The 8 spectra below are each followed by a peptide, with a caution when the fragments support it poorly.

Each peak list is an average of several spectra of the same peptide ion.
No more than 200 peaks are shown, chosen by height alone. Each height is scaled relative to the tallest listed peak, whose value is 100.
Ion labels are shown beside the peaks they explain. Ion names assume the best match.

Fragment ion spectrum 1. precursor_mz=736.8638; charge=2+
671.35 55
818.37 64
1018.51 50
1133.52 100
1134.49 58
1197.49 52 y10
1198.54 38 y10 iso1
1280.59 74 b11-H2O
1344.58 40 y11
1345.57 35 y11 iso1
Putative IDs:
  KFDEAFTM(+15.99)ALQR (confidence 0.60)

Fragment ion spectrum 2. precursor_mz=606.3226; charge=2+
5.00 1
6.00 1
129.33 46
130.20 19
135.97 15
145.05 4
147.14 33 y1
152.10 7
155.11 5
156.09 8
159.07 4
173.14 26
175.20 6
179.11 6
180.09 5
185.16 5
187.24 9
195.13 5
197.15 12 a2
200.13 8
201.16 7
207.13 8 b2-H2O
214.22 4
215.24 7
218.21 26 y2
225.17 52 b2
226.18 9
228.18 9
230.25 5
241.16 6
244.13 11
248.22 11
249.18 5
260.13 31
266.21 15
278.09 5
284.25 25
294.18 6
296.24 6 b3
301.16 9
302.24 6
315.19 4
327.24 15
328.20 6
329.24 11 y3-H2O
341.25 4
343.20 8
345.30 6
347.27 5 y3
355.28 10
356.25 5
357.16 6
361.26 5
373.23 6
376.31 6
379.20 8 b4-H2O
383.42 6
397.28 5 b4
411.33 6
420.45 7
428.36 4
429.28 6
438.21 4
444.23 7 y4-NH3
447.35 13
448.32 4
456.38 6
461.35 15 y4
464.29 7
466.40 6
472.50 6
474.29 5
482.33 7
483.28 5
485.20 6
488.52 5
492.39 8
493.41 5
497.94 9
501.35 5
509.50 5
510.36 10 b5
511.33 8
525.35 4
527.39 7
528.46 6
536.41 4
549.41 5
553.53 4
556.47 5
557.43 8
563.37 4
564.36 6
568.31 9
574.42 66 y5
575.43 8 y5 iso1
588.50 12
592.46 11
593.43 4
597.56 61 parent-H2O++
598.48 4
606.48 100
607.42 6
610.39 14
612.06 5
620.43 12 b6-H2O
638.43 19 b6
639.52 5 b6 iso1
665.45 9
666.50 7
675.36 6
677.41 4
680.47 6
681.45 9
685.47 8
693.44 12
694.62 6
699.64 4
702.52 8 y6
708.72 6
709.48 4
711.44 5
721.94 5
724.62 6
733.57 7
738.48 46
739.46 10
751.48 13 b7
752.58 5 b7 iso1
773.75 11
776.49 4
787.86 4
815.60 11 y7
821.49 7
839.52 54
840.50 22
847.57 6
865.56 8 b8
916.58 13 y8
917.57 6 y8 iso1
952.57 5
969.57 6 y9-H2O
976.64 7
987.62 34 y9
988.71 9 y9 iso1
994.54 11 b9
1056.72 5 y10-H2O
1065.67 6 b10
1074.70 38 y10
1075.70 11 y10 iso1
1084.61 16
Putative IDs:
  HSATLQLNEAK (confidence 0.99)
Backbone bonds with an ion: 10 of 10

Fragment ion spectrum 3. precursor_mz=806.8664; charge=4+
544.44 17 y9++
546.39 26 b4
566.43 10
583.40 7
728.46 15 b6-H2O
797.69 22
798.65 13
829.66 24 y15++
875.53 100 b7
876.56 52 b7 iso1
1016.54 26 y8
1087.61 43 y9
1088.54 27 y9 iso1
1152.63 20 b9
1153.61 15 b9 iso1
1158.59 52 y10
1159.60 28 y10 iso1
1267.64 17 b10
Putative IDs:
  IRFELSEYNDQGDDPSSLAAEEHDLSMR (confidence 0.90)
Backbone bonds with an ion: 8 of 27

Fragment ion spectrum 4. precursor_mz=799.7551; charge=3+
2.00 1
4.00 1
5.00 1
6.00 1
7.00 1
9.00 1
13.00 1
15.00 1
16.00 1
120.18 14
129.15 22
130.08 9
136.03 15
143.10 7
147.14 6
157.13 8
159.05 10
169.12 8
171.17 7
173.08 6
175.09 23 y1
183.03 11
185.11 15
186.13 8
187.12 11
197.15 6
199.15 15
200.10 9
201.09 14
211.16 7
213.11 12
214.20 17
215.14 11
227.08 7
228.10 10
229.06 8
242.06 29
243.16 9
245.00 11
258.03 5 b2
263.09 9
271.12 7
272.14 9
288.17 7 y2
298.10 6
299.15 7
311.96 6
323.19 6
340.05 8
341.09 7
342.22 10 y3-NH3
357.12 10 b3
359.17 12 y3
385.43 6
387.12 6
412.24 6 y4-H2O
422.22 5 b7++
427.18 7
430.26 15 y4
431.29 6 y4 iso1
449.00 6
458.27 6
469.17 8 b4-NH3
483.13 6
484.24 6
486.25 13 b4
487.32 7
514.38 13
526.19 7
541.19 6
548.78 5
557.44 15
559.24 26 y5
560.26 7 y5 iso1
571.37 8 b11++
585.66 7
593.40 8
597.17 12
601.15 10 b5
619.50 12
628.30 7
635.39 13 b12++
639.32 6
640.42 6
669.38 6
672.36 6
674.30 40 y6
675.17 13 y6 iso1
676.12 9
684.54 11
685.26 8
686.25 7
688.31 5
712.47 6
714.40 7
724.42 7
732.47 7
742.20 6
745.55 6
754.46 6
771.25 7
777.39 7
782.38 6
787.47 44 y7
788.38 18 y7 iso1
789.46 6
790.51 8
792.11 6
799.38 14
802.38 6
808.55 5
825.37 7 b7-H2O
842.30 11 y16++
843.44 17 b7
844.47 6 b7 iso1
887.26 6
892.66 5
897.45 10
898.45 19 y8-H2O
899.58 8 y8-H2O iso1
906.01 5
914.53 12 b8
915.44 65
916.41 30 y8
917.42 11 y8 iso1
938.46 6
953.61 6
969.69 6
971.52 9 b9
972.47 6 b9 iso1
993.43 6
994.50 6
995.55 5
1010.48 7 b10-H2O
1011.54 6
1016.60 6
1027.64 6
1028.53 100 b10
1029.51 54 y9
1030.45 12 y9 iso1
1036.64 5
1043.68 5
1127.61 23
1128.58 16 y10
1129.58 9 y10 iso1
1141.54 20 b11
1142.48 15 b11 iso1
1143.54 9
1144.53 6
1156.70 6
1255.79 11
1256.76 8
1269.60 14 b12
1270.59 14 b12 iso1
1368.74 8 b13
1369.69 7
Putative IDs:
  KEVEDLEAGGIQVIQ(+0.98)IDEAALR (confidence 0.99)
Backbone bonds with an ion: 20 of 21

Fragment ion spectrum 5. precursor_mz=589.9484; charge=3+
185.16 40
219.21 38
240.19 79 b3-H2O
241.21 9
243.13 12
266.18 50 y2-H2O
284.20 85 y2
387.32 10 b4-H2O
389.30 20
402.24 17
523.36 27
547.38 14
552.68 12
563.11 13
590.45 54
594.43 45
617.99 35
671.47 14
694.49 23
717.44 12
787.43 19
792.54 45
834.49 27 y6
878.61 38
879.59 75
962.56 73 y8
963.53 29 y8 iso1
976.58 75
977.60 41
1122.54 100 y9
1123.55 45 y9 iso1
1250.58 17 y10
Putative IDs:
  GTVFLQC(+57.02)AGC(+57.02)QVYHK (confidence 0.90)
Backbone bonds with an ion: 5 of 14

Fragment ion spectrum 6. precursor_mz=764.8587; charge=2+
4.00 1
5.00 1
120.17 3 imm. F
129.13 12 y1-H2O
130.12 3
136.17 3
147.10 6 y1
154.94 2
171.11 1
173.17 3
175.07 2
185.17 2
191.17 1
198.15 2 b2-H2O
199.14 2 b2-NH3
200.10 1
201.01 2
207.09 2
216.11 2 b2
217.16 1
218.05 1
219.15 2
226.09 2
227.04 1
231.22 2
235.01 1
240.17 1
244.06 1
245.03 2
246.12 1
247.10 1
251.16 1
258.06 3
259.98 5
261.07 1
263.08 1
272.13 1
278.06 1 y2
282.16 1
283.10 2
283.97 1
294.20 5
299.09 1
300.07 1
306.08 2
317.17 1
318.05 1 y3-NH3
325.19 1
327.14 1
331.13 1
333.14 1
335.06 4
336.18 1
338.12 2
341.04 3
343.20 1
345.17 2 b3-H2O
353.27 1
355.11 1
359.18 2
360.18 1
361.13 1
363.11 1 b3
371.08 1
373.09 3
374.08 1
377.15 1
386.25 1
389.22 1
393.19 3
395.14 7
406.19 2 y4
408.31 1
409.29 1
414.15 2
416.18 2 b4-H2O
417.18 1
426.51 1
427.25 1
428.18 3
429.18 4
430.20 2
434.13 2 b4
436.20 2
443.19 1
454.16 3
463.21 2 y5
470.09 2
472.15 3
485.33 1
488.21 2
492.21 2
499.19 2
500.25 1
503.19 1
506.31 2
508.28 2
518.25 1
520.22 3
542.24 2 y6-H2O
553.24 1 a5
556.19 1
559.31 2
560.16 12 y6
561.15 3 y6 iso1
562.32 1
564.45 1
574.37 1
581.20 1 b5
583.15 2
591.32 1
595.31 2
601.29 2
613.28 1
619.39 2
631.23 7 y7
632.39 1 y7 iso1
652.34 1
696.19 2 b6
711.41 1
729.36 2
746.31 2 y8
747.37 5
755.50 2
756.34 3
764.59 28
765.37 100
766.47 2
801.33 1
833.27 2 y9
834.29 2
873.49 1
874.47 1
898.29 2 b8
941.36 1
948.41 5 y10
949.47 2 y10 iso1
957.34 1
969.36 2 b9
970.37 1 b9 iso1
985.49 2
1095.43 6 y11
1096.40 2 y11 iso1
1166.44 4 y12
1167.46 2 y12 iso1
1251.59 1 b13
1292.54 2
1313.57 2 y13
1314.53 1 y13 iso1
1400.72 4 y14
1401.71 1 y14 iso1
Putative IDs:
  KSFAFDSDAPGAGMK (confidence 0.99)
Backbone bonds with an ion: 13 of 14

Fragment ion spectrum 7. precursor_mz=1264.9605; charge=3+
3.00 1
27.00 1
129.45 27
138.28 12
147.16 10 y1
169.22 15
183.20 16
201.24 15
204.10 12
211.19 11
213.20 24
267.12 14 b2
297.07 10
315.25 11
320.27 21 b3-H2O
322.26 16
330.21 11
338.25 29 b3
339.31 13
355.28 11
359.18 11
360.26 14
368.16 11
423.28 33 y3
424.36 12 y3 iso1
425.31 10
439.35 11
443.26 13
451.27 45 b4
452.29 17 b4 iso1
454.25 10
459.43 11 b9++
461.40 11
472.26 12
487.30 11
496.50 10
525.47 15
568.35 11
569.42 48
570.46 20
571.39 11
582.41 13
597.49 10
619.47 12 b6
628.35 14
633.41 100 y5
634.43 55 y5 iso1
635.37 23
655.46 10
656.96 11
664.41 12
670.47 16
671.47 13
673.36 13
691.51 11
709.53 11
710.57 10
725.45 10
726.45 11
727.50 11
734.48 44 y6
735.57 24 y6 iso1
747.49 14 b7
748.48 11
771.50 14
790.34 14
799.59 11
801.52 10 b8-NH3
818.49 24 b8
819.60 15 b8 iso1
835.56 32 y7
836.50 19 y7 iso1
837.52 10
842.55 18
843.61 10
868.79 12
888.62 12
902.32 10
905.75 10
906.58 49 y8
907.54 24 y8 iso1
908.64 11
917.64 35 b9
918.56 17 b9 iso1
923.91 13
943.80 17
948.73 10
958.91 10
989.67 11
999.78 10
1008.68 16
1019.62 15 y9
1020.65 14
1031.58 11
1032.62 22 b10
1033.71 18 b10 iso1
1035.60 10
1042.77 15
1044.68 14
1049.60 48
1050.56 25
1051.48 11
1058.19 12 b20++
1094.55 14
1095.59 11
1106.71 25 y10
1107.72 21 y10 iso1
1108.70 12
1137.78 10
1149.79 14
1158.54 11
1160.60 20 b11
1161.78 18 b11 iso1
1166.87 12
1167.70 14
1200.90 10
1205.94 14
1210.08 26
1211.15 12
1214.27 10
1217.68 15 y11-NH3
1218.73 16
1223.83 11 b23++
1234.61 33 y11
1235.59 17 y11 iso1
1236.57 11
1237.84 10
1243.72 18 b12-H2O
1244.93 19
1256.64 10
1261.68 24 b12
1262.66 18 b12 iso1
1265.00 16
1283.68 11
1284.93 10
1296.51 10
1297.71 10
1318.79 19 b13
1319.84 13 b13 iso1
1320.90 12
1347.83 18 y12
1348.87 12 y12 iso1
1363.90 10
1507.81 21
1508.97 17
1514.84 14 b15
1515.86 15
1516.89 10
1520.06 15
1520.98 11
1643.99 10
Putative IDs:
  HEALPAQAVDQTGPVQN(+0.98)EVEAM(+15.99)ILQSLATTPLM(+15.99)EK (confidence 0.45)
  HEALPAQAVDQTGPVQ(+0.98)NEVEAM(+15.99)ILQSLATTPLM(+15.99)EK (confidence 0.35)
  HEALPAQAVDQ(+0.98)TGPVQNEVEAM(+15.99)ILQSLATTPLM(+15.99)EK (confidence 0.10)
  HEALPAQ(+0.98)AVDQTGPVQNEVEAM(+15.99)ILQSLATTPLM(+15.99)EK (confidence 0.05)
The fragments leave the site open.

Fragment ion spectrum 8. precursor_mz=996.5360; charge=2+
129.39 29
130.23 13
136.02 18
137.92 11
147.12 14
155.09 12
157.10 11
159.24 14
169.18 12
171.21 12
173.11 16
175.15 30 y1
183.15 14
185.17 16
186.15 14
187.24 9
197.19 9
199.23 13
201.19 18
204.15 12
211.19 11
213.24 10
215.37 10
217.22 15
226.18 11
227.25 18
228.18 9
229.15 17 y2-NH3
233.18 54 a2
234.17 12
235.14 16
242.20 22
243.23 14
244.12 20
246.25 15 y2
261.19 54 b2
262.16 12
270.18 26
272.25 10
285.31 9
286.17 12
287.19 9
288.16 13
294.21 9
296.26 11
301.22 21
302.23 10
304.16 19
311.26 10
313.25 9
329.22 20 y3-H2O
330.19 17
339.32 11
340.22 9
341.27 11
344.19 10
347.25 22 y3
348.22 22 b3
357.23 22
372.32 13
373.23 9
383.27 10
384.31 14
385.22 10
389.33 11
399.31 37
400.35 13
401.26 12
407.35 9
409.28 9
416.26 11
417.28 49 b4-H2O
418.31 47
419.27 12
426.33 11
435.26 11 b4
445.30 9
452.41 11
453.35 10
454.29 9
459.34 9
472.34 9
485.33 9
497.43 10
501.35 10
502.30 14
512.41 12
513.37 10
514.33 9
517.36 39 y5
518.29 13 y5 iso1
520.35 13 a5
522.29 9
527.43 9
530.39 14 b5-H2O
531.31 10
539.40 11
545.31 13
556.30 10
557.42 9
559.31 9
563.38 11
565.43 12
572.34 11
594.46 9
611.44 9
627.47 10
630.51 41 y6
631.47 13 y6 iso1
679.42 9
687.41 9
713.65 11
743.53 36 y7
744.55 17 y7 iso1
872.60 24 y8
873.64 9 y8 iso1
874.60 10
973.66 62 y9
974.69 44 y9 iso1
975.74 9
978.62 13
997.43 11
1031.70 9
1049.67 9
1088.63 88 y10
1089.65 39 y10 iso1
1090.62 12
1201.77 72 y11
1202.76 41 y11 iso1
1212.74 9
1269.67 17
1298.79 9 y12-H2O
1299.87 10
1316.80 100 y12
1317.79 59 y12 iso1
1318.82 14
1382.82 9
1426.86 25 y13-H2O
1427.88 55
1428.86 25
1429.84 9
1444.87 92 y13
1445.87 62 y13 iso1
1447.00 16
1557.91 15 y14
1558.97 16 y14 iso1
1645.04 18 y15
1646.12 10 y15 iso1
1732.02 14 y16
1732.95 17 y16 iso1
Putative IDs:
  IFSSIQDLDTEIIVATAR (confidence 0.99)
Backbone bonds with an ion: 15 of 17

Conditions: This sample is of Zea mays origin. Fragmentation technique: HCD. Low-resolution MS/MS; allow 0.5 m/z on fragment masses.